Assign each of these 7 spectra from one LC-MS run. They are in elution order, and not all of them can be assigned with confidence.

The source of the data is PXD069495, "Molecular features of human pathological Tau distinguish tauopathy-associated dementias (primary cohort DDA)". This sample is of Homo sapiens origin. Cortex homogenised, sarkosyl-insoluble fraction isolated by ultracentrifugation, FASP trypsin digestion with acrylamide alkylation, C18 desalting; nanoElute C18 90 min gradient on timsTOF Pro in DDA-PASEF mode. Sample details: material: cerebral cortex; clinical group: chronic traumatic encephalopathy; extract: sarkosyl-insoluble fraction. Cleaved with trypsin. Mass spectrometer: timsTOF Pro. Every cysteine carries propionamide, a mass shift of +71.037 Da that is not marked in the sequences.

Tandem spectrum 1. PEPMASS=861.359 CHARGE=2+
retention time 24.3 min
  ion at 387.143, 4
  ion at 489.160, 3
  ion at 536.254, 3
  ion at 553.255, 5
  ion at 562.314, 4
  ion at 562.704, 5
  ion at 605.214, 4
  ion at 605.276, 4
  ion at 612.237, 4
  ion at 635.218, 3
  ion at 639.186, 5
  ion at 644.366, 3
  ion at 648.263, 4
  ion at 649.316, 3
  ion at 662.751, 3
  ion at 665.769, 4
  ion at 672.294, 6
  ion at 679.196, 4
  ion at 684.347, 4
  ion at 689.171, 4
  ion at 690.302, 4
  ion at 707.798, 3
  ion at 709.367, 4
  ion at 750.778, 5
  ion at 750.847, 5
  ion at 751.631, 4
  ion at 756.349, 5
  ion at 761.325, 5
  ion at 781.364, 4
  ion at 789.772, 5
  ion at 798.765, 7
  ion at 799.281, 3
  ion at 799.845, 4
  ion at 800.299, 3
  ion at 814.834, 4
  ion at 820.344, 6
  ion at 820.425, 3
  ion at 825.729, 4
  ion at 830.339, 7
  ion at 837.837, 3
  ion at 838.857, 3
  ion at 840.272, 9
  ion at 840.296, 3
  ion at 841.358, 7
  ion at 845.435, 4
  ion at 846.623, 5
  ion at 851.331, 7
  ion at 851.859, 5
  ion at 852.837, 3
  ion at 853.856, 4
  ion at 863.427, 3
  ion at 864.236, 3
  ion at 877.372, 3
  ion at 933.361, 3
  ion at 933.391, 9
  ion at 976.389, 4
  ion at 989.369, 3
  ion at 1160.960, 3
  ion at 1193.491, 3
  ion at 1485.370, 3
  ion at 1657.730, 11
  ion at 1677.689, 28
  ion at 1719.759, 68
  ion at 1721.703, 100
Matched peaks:
y8	933.391
y11++ +CHV	672.294
precursor-NH3++	852.837
precursor	1721.703
Suggested sequence: CGFCHVGEEENEAR, 60%

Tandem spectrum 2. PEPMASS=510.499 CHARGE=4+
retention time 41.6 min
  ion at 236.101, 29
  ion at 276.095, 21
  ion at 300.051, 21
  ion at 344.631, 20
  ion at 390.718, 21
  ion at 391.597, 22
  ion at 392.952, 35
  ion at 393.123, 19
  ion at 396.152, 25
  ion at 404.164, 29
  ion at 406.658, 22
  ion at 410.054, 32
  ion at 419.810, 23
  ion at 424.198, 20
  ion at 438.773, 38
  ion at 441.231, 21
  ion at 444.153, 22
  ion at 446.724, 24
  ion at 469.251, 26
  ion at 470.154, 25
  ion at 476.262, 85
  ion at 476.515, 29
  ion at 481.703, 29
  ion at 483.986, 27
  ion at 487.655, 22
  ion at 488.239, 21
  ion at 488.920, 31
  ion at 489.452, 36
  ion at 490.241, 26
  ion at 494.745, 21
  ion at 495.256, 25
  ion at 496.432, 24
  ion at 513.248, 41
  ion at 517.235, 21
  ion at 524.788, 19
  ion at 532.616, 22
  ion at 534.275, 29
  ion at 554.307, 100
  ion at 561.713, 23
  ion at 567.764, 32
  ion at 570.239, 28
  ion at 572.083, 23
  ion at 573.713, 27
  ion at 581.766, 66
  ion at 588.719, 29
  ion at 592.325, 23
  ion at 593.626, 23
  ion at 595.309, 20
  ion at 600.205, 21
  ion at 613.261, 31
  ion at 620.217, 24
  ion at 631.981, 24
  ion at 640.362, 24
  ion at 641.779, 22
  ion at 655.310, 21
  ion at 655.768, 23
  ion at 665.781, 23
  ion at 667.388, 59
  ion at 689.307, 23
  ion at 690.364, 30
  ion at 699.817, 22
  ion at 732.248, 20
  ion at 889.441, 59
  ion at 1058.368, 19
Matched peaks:
y4	554.307
y5 +I	667.388
y7++ +HF	476.262
b6	732.248
b10++	613.261
y3-NH3	424.198
y14-NH3++	889.441
b5-H2O	600.205
int. IDHF	513.248
Suggested sequence: M(+15.99)PEEDNKIDHFILEHR, 90%
Calculated monoisotopic mass: 2037.9578 Da
Matched intensity: 24%
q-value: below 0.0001
Source protein: FSD1-like protein (FSD1L, Q9BXM9)

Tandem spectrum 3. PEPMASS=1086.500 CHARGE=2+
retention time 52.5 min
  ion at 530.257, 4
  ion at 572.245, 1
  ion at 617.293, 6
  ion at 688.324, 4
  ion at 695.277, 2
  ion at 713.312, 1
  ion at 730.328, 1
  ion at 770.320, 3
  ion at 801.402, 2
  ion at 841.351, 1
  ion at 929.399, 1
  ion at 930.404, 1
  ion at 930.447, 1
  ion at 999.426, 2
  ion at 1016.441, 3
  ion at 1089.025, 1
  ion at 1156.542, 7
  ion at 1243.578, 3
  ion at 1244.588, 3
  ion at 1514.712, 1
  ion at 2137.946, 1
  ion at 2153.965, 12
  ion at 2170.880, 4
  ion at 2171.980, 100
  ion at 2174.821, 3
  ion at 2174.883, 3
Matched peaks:
y4	530.257
y5 +S	617.293
y6 +A	688.324
y7 +L	801.402
y8 +E	930.447
y10 +PE	1156.542
y11 +S	1243.578
b5	572.245
b7 +SA	730.328
b10 +GAA	929.399
b11 +S	1016.441
b8-NH3	770.320
b9-NH3	841.351
b11-NH3	999.426
precursor	2171.980
y11 M+1	1244.588
Suggested sequence: QWEAGSAGAASPEELASPEER, 90%
Calculated monoisotopic mass: 2170.9767 Da
Matched intensity: 82%
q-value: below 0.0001
Source protein: Kelch repeat and BTB domain-containing protein 11 (KBTBD11, O94819)

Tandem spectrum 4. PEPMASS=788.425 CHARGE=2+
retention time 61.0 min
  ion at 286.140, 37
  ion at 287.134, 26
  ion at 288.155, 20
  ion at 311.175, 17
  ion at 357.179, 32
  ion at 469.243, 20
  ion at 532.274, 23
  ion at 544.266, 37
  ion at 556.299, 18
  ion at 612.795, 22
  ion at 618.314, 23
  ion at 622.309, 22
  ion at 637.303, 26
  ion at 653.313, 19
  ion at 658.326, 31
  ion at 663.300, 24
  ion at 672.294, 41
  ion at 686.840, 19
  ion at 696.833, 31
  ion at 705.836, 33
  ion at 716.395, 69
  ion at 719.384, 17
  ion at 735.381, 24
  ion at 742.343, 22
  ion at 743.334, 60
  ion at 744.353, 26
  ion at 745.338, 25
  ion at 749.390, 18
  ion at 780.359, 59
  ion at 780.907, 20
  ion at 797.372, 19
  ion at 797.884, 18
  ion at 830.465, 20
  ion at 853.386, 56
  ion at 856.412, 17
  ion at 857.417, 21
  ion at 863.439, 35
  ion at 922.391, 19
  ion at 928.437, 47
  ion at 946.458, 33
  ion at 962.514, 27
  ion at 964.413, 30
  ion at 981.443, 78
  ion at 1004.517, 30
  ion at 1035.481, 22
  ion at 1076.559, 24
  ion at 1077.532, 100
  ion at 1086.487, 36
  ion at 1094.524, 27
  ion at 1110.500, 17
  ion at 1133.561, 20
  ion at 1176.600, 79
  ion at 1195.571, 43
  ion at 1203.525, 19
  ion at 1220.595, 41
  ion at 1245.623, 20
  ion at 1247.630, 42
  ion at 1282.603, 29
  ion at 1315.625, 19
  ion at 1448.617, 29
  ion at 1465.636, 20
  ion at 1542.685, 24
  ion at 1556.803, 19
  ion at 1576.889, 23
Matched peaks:
y6	735.381
y7 +Q	863.439
y8 +V	962.514
y9 +D	1077.532
y10 +V	1176.600
y11 +A	1247.630
b4-H2O	311.175
Suggested sequence: SGALAVDVQMQSITR, 90%
Calculated monoisotopic mass: 1574.8086 Da
Matched intensity: 16%
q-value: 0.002
Source protein: Voltage-dependent N-type calcium channel subunit alpha-1B (CACNA1B, Q00975)

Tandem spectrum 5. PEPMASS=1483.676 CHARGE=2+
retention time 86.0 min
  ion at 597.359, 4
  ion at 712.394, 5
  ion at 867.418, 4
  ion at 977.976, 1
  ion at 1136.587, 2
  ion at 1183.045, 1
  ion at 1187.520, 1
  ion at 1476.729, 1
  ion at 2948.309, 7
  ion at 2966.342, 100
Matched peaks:
y6	867.418
b5	597.359
b6 +D	712.394
precursor	2966.342
Suggested sequence: QLIIEDPYYGNDSDFETVYQQCVR, 60%

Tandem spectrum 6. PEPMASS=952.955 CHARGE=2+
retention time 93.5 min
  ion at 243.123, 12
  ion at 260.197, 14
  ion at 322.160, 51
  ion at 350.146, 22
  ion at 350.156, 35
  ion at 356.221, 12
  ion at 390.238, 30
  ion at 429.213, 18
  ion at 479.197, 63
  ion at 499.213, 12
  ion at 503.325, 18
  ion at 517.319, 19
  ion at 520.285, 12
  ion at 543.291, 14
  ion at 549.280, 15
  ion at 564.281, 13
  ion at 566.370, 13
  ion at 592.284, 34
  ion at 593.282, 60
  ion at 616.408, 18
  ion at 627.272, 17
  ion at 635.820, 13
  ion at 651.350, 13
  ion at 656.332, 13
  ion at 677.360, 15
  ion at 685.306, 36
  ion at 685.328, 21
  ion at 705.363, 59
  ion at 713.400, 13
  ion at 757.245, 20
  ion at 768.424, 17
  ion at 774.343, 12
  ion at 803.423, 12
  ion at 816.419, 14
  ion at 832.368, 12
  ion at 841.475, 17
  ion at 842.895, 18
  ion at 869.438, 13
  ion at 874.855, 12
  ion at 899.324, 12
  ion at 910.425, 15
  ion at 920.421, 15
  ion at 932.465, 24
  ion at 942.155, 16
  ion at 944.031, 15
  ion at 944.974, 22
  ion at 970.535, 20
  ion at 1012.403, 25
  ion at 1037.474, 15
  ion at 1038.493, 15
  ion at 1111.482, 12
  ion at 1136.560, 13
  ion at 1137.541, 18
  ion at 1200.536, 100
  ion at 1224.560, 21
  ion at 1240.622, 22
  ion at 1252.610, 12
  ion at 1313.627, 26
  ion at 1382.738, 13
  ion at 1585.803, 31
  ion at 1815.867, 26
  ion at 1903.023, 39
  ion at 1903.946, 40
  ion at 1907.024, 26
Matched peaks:
y9	1037.474
y10 +Y	1200.536
y11 +I	1313.627
b2 +YW	350.146
b3 +E	479.197
b4 +L	592.284
b5 +I	705.363
a2	322.160
a4	564.281
a5	677.360
int. LIY	390.238
int. WEL	429.213
Suggested sequence: YWELIYEDSM(+15.99)DLIAK, 90%
Calculated monoisotopic mass: 1903.8914 Da
Matched intensity: 31%
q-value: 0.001
Source protein: Citrate synthase, mitochondrial (CS, O75390)

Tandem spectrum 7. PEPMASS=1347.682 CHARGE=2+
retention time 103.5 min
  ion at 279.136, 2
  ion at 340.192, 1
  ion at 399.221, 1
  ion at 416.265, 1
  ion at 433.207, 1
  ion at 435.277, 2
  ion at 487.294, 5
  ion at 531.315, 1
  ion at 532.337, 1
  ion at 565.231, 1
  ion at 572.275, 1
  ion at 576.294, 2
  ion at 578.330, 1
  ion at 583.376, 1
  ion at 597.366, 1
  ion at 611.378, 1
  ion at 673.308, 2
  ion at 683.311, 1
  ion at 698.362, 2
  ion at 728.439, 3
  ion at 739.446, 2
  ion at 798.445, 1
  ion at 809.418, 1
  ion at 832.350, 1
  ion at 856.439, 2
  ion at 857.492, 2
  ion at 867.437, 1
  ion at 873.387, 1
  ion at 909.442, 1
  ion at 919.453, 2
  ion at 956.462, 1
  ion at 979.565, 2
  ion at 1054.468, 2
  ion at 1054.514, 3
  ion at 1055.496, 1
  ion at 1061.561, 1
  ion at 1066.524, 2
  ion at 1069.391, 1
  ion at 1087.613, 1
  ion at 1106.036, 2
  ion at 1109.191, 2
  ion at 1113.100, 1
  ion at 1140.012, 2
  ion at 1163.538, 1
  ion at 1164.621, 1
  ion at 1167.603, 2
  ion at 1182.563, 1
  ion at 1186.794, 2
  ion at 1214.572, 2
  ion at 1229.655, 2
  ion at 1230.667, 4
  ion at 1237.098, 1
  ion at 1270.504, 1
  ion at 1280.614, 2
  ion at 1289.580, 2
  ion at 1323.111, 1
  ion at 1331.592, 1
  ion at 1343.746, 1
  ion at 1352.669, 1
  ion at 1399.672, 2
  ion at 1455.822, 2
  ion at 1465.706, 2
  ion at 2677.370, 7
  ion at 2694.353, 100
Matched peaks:
y3 +QLR	416.265
y4 +A	487.294
y6 +QL	728.439
y7 +E	857.492
y11	1229.655
y13 +LI	1455.822
b8	1054.468
b12	1465.706
precursor	2694.353
Suggested sequence: YCM(+15.99)QLSQIQGLIGSVEEQLAQLR, 90%
Calculated monoisotopic mass: 2693.3517 Da
Matched intensity: 57%
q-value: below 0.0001
Source protein: Keratin, type I cytoskeletal 16 (KRT16, P08779)